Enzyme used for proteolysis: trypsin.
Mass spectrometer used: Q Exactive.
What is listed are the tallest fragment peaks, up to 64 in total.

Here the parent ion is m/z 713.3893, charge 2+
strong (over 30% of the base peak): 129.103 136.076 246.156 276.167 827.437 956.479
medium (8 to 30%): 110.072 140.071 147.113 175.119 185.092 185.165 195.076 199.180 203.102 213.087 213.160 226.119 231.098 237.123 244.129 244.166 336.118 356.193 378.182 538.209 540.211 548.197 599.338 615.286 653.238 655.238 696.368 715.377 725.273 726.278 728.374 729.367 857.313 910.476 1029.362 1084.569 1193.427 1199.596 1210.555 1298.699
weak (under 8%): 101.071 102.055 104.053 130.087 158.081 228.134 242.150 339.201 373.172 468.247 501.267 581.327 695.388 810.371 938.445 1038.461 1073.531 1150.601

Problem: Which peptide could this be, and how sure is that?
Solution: LIDKEVISHDTR
Match confidence: 99%

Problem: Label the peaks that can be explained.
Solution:
m/z 102.055: imm E
m/z 110.072: imm H
m/z 175.119: y1
m/z 199.180: a2
m/z 276.167: y2
m/z 373.172: internal DKE
m/z 581.327: b5-H2O
m/z 599.338: b5
m/z 615.286: y5
m/z 728.374: y6
m/z 827.437: y7
m/z 956.479: y8
m/z 1084.569: y9
m/z 1150.601: b10
m/z 1199.596: y10